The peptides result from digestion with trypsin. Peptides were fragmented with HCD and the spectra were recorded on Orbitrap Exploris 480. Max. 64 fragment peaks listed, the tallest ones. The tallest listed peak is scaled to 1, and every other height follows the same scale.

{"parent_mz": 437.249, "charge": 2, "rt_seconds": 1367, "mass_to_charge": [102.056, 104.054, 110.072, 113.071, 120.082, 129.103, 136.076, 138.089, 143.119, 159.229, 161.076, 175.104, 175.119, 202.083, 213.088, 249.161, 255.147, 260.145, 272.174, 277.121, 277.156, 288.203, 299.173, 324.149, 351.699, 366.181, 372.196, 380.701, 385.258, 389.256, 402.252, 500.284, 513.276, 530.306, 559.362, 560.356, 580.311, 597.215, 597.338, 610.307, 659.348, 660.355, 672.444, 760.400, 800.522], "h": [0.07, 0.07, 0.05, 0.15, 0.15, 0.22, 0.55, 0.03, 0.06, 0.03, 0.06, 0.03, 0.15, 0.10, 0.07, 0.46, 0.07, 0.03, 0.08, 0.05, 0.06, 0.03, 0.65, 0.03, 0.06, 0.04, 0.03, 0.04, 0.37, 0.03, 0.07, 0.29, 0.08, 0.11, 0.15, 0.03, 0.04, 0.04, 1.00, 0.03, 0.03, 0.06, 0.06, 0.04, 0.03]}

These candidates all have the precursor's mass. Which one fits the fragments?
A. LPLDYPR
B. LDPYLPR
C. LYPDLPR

Candidate C.

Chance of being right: 99%
Assignments:
136.076	imm Y
175.119	y1+
213.088	internal PD
249.161	a2+
255.147	y2-NH3+
272.174	y2+
277.156	b2+
299.173	y5++
372.196	y6-NH3++
380.701	y6++
385.258	y3+
500.284	y4+
580.311	y5-NH3+
597.338	y5+
760.400	y6+